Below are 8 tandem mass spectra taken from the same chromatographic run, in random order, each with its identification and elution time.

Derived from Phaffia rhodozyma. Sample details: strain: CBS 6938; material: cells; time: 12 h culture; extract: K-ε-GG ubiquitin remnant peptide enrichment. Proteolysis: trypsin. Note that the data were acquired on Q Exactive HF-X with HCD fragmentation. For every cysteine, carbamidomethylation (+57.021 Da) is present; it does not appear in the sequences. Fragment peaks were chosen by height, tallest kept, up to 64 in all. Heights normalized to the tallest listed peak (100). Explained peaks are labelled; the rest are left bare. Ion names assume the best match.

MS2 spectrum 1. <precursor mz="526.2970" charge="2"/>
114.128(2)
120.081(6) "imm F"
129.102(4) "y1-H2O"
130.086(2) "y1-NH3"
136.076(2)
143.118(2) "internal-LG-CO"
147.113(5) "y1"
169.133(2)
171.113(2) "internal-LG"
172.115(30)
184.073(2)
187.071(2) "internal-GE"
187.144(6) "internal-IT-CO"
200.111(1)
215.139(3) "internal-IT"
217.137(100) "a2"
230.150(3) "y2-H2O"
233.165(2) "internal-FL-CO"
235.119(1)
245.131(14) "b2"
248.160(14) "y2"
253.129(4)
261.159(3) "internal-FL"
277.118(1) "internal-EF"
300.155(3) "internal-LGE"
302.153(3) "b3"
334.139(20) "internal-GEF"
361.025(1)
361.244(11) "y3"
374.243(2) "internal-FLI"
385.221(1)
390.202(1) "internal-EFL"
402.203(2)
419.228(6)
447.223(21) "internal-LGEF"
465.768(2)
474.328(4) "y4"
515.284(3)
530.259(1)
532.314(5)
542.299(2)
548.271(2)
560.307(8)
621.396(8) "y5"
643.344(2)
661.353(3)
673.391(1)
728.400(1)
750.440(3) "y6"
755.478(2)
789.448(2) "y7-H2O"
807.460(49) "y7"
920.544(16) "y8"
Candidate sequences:
  MLGEFLITK [very high, 99%]
Recorded at 83.9 min

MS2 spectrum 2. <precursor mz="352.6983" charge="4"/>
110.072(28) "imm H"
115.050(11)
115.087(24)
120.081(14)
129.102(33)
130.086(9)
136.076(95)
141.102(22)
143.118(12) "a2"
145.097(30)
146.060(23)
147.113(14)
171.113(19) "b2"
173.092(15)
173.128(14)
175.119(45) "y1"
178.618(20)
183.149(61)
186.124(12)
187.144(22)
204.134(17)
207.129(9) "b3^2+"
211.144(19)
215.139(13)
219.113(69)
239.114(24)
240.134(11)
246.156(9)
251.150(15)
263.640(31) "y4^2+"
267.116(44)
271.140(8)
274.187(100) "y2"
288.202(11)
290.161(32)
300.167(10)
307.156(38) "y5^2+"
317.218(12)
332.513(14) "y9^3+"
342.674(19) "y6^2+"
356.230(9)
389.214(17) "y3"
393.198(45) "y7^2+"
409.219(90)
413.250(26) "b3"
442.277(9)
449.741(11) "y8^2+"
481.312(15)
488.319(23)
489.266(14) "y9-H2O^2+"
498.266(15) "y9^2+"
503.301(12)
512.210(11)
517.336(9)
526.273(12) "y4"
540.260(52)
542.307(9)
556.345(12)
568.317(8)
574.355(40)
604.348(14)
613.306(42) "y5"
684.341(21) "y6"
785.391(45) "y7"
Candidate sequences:
  LGK[GG]PITASHDVR [very high, 99%]
Recorded at 20.7 min

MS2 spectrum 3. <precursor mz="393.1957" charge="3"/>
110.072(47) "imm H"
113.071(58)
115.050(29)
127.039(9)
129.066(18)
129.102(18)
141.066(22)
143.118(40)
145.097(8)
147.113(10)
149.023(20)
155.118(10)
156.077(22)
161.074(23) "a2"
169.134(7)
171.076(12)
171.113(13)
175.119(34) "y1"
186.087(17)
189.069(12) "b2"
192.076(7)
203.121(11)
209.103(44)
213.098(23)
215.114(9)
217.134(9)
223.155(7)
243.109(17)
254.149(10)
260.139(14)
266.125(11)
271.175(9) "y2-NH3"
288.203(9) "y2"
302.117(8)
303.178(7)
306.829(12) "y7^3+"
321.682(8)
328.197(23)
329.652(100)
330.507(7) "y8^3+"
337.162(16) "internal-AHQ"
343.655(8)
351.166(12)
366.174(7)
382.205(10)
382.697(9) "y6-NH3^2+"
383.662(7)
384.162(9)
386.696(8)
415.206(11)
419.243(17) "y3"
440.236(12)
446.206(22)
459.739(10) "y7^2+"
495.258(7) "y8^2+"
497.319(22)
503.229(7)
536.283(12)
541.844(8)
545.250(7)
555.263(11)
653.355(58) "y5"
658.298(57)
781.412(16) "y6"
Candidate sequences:
  GMAHQPHMLR [very high, 99%]
Recorded at 17.9 min

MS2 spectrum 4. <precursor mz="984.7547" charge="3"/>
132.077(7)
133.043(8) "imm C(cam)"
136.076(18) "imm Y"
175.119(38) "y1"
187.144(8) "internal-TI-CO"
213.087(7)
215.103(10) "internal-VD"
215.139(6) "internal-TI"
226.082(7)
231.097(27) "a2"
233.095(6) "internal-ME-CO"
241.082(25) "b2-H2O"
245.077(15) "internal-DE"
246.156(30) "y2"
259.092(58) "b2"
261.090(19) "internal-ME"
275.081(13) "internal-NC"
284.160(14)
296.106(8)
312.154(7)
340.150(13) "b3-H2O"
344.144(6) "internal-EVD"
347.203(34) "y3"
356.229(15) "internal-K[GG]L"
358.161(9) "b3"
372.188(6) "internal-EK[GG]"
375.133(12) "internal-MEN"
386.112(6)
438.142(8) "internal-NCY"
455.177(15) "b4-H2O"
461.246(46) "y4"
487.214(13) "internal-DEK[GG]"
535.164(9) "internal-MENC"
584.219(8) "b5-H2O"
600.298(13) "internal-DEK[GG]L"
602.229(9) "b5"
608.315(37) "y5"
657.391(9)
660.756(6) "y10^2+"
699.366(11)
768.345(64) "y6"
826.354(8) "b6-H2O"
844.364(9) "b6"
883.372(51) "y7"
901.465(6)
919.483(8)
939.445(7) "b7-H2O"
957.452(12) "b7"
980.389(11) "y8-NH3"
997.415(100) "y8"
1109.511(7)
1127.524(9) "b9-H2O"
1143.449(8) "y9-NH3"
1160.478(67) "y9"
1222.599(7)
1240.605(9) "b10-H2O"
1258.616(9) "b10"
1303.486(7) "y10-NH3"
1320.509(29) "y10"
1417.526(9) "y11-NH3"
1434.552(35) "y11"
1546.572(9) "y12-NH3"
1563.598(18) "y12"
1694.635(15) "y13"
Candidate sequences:
  EEVDEK[GG]LSTIMENCYNDCFNTAR [very high, 99%]
Recorded at 85.5 min

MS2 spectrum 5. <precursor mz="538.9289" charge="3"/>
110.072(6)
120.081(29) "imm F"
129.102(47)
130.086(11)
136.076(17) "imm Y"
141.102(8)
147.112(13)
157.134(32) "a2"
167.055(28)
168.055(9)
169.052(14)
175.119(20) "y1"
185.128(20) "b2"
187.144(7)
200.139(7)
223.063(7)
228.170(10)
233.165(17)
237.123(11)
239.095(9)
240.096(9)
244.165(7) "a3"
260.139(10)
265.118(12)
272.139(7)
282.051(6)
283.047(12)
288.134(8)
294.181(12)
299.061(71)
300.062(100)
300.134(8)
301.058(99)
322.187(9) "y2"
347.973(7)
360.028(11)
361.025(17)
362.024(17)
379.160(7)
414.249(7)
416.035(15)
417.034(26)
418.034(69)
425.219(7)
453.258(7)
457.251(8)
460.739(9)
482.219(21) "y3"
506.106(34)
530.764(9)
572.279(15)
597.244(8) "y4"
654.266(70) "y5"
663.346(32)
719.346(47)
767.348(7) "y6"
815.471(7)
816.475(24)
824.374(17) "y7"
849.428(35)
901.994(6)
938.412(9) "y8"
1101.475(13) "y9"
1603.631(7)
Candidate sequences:
  LASK[GG]YNGLGDCFR [very high, 99%]
Recorded at 54.0 min

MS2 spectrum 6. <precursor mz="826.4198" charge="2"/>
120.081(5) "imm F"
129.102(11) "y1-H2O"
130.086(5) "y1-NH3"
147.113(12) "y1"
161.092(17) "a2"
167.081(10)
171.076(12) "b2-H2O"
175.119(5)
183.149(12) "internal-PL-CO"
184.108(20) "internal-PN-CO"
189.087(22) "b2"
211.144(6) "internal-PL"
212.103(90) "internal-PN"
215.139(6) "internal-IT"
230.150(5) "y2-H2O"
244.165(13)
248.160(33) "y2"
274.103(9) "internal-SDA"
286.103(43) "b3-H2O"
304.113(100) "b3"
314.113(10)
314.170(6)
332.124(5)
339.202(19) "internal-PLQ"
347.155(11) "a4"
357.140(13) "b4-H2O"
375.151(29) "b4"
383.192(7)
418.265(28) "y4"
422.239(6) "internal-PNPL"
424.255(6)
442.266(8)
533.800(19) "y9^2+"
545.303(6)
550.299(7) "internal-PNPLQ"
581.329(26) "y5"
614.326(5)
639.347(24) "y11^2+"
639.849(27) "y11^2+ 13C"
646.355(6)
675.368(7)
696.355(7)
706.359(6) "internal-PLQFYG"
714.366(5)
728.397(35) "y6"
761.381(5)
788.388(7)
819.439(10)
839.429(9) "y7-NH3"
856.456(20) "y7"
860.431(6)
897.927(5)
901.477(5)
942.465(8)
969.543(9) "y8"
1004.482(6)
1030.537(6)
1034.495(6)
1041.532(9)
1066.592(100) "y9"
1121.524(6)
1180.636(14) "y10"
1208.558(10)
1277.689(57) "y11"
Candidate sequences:
  TSDAPNPLQFYGITK [very high, 99%]
Recorded at 84.9 min

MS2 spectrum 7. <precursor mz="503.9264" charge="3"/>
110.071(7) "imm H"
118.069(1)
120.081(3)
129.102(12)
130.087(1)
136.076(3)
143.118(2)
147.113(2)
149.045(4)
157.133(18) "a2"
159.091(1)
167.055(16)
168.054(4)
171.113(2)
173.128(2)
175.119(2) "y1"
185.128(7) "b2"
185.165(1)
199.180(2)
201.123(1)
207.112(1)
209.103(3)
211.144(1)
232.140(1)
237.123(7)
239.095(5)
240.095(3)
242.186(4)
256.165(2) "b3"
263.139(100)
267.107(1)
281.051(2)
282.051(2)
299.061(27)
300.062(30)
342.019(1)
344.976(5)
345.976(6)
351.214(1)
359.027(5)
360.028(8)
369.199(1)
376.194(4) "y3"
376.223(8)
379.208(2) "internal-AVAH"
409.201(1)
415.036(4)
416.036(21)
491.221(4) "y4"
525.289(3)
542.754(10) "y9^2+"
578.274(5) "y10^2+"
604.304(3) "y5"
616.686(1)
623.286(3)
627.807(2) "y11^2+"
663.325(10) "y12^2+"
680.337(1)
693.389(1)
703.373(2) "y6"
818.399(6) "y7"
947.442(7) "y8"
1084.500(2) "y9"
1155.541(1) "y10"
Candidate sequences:
  ALAVAHEDVLDNSR [very high, 99%]
Recorded at 47.8 min

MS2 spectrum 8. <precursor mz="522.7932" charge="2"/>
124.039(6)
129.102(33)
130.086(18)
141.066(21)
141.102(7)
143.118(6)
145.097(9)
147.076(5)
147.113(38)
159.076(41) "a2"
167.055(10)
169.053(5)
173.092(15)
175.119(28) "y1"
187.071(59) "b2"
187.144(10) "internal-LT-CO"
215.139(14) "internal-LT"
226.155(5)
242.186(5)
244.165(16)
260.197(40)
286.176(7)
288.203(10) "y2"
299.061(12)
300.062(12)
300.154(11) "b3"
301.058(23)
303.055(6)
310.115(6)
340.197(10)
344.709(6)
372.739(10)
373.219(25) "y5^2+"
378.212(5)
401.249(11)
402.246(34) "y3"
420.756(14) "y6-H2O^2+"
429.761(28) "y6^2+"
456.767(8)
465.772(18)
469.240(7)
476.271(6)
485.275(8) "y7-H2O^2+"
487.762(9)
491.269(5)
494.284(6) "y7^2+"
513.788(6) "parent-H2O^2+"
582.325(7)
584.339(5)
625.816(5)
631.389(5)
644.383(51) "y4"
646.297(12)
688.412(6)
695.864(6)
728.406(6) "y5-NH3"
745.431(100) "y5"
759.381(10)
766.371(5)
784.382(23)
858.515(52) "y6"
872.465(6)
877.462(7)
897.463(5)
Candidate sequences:
  GELTK[GG]NIR [very high, 99%]
Recorded at 18.9 min